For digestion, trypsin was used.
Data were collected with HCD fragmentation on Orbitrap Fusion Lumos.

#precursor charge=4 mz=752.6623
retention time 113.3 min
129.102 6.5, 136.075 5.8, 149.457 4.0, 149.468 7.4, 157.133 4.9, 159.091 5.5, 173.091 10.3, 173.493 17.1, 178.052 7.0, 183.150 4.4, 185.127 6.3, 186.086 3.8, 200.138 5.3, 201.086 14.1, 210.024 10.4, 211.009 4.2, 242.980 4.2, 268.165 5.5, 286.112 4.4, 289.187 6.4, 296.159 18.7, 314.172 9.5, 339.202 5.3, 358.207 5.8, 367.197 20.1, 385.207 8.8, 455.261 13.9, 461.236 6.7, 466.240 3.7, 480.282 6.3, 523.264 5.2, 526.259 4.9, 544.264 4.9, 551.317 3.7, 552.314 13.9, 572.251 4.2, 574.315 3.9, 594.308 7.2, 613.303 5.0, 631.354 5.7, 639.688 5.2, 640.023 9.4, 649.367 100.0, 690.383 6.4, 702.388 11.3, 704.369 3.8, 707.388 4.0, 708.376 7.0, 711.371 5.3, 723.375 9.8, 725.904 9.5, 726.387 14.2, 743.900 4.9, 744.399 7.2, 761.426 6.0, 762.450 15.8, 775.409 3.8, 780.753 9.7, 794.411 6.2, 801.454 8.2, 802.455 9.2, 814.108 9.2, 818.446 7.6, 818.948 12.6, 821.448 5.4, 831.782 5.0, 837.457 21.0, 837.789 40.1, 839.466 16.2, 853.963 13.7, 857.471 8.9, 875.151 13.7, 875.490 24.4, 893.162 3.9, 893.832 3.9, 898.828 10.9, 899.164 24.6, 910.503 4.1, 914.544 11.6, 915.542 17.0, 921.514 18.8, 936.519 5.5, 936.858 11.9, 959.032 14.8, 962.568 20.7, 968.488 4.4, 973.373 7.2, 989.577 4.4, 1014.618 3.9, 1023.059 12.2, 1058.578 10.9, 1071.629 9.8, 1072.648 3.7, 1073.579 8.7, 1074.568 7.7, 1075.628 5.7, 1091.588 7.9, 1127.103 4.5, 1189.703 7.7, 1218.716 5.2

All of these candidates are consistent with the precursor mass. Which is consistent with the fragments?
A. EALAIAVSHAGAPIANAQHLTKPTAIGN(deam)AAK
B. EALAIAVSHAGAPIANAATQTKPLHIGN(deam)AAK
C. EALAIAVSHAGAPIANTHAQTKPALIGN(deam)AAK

Option: B; peptide: EALAIAVSHAGAPIANAATQTKPLHIGN(deam)AAK. Count the b and y ions that match: 24 for A, 26 for B and 22 for C.

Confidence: 95%
Marked peaks:
- 289.187: y3
- 461.236: y5
- 574.315: y6
- 711.371: y7
- 921.514: y9
- 690.383: y13++
- 725.904: y14++
- 761.426: y15++
- 818.446: y16++
- 853.963: y17++
- 910.503: y18++
- 959.032: y19++
- 639.688: y19+++
- 1023.059: y21++
- 1058.578: y22++
- 1127.103: y23++
- 780.753: y24+++
- 837.457: y26+++
- 875.151: y27+++
- 898.828: y28+++
- 936.519: y29+++
- 201.086: b2
- 314.172: b3
- 385.207: b4
- 1091.588: b12
- 743.900: b16++
- 129.102: y1-H2O
- 200.138: y2-H2O
- 631.354: y12-NH3++
- 296.159: b3-H2O
- 367.197: b4-H2O
- 480.282: b5-H2O
- 551.317: b6-H2O
- 1073.579: b12-H2O
- 173.091: a2
- 339.202: int(GAPI)
- 358.207: int(QTK)
- 455.261: int(QTKP)
- 640.023: y19+++ isotope
- 744.399: b16++ isotope
- 818.948: y16++ isotope
- 837.789: y26+++ isotope
- 875.490: y27+++ isotope
- 899.164: y28+++ isotope
- 936.858: y29+++ isotope